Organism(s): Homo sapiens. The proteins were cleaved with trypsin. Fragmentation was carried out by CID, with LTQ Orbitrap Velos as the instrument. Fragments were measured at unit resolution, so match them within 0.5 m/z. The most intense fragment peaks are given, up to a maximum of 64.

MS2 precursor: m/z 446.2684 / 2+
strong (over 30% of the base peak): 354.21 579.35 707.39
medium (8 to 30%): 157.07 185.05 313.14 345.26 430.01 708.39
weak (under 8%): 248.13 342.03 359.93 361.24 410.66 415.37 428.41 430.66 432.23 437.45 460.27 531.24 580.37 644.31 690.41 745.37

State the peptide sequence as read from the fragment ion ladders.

Precursor neutral mass is 890.522 Da (m/z 446.2684, charge state 2+).

With water plus a proton (19.018) as the starting point, the y ladder from the C-terminus reads:
y2 248.13: +229.11 = tentatively D + N, or K/Q + T, order unknown
y3 361.24: +113.11 = L/I
y5 579.35: +218.11 = tentatively A + F, or A + M(+15.99), or C + D, or M + S, order unknown
y6 707.39: +128.04 = K/Q
Going from the last y ion to the whole peptide (MH+): 184.14 = tentatively A + L/I, or P + S, order unknown

Take a proton (1.007) as the start and read the b series from the N-terminus:
b2 185.05: +184.04 = tentatively A + L/I, or P + S, order unknown
b3 313.14: +128.09 = K/Q
b4 460.27: +147.13 = F
b5 531.24: +70.97 = A
b6 644.31: +113.07 = L/I
b7 745.37: +101.06 = T
Last b ion to MH+ minus water: 128.15 = K/Q

Putting the steps together: <gap 184.04>(K/Q)FALT(K/Q). This is not a full sequence. Leu and Ile weigh the same, so both are written L.

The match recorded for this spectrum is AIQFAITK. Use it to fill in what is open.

184.04 Da is AI, whose residues add up to 184.121.
Peptide mass: 890.523 Da (calculated).

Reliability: 99%
Peak identities:
y2 +TK: 248.13
y3 +I: 361.24
y5 +FA: 579.35
y6 +Q: 707.39
y6 2+: 354.21
y7 2+ +I: 410.66
b2 +AI: 185.05
b3 +Q: 313.14
b4 +F: 460.27
b5 +A: 531.24
b6 +I: 644.31
b7 +T: 745.37
y6-NH3: 690.41
y6-H2O 2+: 345.26
a2: 157.07
p-H2O 2+: 437.45
y5 isotope: 580.37
y6 isotope: 708.39